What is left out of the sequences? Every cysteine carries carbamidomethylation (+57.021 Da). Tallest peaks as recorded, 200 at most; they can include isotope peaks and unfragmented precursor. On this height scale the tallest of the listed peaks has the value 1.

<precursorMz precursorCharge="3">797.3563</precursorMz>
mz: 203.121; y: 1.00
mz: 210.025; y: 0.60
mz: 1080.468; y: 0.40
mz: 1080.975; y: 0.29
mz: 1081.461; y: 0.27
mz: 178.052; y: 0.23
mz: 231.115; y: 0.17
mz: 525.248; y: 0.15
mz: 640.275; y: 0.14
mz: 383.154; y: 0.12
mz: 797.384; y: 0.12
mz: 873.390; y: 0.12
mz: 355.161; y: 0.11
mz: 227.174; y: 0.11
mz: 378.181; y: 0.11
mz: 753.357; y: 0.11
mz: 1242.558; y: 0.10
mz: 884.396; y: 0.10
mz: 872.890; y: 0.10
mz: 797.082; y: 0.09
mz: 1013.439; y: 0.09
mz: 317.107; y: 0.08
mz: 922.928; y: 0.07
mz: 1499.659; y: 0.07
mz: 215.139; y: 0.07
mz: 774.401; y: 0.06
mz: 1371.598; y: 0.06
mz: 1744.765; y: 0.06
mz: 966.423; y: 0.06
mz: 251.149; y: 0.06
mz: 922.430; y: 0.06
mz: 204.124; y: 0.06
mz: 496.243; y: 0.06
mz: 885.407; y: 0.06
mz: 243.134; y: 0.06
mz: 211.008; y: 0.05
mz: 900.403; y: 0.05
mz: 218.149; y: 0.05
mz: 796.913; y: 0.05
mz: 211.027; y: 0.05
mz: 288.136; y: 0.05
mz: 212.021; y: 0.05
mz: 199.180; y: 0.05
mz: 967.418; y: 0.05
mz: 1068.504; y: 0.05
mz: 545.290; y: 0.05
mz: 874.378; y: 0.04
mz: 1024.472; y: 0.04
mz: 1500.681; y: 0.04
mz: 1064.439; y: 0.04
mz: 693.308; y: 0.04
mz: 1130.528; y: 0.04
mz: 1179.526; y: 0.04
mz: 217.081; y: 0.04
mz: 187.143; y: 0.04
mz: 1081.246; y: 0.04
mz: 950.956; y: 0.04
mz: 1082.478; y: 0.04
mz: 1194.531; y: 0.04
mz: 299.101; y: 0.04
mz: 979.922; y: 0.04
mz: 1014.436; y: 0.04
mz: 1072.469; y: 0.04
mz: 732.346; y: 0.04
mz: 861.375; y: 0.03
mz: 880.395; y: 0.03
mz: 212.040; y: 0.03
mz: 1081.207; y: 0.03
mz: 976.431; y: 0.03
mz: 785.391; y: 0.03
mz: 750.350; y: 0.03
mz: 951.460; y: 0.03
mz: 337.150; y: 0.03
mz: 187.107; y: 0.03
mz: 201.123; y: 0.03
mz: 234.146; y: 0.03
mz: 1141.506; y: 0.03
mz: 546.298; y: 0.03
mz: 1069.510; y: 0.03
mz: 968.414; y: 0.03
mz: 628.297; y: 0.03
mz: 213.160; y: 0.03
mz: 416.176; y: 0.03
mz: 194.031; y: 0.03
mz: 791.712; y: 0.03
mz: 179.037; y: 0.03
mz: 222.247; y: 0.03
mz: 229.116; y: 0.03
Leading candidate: MVGGSDVGGMKETQEMLDFCAK (99%)
Theoretical neutral mass: 2389.0422 Da; Bond coverage: 16 of 21; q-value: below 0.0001; Source protein: Probable cinnamyl alcohol dehydrogenase 9 (CAD9, P42734); Species: Arabidopsis thaliana
Ions assigned: 218.149 y2, 378.181 y3, 525.248 y4, 640.275 y5, 753.357 y6, 884.396 y7, 1013.439 y8, 1141.506 y9, 1242.558 y10, 1371.598 y11, 1499.659 y12, 750.350 y12(2+), 1744.765 y15, 872.890 y15(2+), 922.430 y16(2+), 979.922 y17(2+), 1080.468 y20(2+), 231.115 b2, 288.136 b3, 201.123 y2-17, 203.121 a2, 229.116 int(LD), 317.107 int(GGSD), 204.124 a2 13C, 873.390 y15(2+) 13C, 885.407 y7 13C, 922.928 y16(2+) 13C, 1014.436 y8 13C, 1080.975 y20(2+) 13C

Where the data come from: Species: Arabidopsis thaliana. Proteolysis: trypsin.